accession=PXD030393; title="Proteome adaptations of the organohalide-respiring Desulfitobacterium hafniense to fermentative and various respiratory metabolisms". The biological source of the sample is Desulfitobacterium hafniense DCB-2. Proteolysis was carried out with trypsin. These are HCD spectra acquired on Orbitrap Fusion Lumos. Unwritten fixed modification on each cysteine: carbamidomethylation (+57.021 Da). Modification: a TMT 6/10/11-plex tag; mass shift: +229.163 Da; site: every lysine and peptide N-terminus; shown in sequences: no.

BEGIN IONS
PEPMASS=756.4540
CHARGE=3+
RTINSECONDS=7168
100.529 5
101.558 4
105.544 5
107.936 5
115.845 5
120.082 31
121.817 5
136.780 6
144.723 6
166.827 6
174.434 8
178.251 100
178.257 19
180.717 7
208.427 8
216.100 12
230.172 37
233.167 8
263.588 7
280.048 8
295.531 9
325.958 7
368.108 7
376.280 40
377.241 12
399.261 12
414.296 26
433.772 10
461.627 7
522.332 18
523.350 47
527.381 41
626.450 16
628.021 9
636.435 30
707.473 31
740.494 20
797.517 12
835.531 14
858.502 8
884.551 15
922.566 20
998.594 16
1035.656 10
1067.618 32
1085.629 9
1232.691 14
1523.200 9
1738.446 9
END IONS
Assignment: IAIVNGSGGSFISQALFK - confident
Formula: C99[13C]8H173N23[15N]2O28
Calculated mass: 2266.3091 Da
Bonds covered: 15 of 17
Protein: GTP cyclohydrolase 1 type 2 homolog (Dhaf_4214, B8FTX9)
Position in protein: 300-317
Observed mass: 2266.340 Da
Interpreted peaks: 523.35 y2, 527.38 b3, 376.28 y1, 230.17 tag ion, 1067.62 b10-H2O, 120.08 imm. F, 707.47 y4, 636.44 y3, 414.30 b2, 740.49 b5, 922.57 y6, 626.45 b4, 998.59 b9, 884.55 b7, 835.53 y5, 1232.69 b11, 216.10 internal-SQ, 797.52 b6, 1035.66 y7, 1085.63 b10